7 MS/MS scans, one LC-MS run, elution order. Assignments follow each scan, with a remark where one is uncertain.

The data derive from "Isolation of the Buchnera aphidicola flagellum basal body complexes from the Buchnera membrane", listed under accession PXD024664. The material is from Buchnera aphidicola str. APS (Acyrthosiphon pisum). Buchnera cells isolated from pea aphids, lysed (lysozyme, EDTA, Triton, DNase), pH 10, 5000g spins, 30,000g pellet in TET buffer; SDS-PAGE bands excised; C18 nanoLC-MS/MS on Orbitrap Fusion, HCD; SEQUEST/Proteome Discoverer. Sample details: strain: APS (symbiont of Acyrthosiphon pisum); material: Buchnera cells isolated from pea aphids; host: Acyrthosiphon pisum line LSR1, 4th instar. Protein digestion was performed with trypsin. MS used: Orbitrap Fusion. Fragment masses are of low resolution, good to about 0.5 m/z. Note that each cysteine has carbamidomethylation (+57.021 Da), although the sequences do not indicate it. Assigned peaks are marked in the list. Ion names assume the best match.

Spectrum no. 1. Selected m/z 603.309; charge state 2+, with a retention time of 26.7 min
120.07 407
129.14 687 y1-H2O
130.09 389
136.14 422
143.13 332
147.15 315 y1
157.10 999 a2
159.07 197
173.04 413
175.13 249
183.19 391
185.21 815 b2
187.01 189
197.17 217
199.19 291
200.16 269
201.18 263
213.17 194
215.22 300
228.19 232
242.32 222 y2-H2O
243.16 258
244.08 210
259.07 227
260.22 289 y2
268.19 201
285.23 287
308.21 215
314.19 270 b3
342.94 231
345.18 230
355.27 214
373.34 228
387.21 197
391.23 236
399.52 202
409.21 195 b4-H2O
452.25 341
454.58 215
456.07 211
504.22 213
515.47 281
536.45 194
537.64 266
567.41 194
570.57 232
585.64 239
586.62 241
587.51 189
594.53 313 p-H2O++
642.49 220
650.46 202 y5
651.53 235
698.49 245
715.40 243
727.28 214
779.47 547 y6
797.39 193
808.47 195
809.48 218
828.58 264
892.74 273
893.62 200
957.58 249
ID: ALEIEDM(+15.99)QLK (prob. 99%)
Mods: oxidation on M7

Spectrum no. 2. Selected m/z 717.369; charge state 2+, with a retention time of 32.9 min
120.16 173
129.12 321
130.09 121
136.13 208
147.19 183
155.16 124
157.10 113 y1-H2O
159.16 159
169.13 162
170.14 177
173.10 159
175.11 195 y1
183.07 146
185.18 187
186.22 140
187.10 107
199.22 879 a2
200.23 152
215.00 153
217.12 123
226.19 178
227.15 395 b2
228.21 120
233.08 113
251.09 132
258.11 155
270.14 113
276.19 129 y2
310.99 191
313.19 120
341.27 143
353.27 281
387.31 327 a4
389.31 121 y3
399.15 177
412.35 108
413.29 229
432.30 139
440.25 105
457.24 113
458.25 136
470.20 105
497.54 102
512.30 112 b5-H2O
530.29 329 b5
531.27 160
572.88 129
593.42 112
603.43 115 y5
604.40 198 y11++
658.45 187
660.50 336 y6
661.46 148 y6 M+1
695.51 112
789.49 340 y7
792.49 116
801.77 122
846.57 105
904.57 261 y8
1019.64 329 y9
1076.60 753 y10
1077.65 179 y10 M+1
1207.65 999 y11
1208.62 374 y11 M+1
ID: IIMGDDEGTLITR (prob. 99%)
Mods: none

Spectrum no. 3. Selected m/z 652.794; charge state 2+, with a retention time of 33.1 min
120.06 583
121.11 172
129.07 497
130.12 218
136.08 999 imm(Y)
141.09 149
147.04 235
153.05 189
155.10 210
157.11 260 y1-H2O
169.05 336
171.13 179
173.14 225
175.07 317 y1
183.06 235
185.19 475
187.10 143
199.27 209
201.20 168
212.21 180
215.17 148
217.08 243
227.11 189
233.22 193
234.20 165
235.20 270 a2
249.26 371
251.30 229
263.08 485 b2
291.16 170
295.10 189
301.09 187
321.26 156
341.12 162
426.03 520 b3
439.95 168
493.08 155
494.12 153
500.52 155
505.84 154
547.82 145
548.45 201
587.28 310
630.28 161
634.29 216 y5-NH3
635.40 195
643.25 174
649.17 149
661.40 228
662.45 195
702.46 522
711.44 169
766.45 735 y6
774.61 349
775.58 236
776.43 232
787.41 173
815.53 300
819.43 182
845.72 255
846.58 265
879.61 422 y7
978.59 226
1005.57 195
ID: FDYIDSM(+15.99)LER (prob. 90%)
Mods: oxidation on M7

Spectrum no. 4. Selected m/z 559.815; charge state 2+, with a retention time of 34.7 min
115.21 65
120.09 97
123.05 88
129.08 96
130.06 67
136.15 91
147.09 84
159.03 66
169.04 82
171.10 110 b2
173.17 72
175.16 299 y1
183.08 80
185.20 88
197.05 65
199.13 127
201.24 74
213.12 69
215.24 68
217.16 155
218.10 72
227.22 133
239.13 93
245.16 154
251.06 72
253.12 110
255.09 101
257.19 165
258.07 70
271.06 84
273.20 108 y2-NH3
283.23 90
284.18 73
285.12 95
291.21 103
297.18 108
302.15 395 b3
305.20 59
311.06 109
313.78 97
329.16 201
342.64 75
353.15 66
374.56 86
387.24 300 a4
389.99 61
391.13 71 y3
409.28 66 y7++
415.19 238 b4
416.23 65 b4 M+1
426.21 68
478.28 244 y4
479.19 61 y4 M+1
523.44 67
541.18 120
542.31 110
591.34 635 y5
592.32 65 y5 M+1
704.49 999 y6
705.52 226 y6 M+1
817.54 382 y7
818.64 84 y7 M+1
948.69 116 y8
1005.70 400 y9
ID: IGMIIISTDR (prob. 99%)
Mods: none

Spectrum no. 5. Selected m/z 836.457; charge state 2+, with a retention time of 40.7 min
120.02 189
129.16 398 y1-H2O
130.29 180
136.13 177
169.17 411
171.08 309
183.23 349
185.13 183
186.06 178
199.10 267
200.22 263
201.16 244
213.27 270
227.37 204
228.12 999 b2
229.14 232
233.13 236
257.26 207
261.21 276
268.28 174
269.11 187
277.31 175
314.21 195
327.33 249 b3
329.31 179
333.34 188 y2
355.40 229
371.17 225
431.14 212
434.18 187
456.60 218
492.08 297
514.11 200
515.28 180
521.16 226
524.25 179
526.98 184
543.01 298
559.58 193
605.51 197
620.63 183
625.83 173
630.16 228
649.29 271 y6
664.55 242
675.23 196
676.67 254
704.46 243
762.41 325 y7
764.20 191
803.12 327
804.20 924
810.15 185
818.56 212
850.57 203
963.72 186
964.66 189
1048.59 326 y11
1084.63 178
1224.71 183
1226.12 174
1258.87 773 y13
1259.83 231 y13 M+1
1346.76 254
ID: LNVSPLGSAALSGTAWK (prob. 90%)
Mods: none

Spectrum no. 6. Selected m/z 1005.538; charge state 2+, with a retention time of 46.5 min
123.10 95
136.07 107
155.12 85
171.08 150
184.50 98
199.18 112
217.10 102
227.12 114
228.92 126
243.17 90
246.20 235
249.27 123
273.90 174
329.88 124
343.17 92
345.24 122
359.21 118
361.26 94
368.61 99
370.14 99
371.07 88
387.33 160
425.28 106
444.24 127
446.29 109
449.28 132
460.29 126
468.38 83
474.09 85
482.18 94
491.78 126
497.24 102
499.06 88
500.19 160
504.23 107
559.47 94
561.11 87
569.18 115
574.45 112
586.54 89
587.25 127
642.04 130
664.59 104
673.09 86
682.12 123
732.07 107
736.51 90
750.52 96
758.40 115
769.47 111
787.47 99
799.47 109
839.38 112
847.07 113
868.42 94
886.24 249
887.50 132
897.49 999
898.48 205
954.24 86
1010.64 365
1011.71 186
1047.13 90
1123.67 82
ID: no peptide assigned

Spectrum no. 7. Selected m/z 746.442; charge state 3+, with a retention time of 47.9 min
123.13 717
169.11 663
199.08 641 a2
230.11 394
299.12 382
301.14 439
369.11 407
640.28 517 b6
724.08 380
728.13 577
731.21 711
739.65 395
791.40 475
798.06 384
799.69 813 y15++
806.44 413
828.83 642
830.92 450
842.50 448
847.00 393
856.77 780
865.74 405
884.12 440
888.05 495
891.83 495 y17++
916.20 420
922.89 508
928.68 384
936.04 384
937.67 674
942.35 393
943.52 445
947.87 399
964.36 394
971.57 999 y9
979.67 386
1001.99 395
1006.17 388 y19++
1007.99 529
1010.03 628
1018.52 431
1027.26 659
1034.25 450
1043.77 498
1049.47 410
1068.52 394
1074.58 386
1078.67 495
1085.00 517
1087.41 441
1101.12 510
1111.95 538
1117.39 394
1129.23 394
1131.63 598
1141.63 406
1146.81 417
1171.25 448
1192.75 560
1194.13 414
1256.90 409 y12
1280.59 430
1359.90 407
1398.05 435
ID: ILDNAILDLTAISGQKPLITK (prob. 90%)
Mods: none